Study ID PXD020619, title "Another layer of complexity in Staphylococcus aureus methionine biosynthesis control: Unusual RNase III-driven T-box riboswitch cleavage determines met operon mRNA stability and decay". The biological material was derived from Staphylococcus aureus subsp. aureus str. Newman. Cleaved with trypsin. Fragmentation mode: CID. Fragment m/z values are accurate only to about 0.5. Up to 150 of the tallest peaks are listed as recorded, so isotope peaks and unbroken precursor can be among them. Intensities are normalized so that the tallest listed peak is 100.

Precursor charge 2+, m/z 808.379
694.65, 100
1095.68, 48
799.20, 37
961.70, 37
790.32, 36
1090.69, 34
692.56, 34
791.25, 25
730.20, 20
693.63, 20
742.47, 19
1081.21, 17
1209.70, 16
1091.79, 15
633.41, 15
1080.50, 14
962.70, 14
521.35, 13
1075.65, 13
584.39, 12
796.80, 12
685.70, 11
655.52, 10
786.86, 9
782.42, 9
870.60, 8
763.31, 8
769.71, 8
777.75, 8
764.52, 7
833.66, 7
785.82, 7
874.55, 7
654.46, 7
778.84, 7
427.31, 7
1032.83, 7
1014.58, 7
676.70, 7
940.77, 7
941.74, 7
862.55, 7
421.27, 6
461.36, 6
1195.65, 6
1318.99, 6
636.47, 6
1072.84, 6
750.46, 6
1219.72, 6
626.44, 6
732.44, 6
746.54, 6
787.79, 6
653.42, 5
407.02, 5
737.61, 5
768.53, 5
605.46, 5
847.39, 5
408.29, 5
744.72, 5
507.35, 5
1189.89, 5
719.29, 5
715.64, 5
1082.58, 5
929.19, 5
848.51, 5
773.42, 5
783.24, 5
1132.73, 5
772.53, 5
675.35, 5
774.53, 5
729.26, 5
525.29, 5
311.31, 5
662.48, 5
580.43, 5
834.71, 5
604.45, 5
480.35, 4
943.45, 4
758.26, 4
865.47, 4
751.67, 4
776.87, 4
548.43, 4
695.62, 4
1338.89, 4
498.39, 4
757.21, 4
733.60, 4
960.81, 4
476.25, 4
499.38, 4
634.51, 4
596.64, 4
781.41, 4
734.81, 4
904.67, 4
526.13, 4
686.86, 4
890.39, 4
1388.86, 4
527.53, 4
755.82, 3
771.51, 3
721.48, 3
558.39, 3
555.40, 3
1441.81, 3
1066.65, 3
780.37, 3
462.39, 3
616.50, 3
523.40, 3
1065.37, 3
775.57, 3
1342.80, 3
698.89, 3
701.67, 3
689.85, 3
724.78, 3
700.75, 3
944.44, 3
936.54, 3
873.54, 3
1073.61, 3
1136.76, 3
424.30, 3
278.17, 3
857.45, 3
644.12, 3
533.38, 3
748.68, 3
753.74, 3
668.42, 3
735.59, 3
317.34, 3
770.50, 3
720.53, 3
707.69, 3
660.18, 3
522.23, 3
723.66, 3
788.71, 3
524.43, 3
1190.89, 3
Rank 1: [Carbamidomethyl]-YGENPQQSAYFVR
Estimated confidence: 0.70
Next best: something unlisted, 0.30
Neutral mass: 1614.743 Da
Ions assigned:
| m/z | ion |
|---|---|
| 1095.68 | y9+ |
| 799.20 | precursor-H2O++ |
| 961.70 | b8+ |
| 742.47 | y6+ |
| 1209.70 | y10+ |
| 962.70 | b8+ M+1 |
| 521.35 | b4+ |
| 584.39 | y4+ |
| 655.52 | y5+ |
| 870.60 | y7+ |
| 874.55 | b7+ |
| 1014.58 | b9-H2O+ |
| 421.27 | y3+ |
| 1195.65 | b10+ |
| 943.45 | b8-H2O+ |
| 1441.81 | b12+ |
| 278.17 | b2+ |
| 857.45 | b7-NH3+ |
| 522.23 | b4+ M+1 |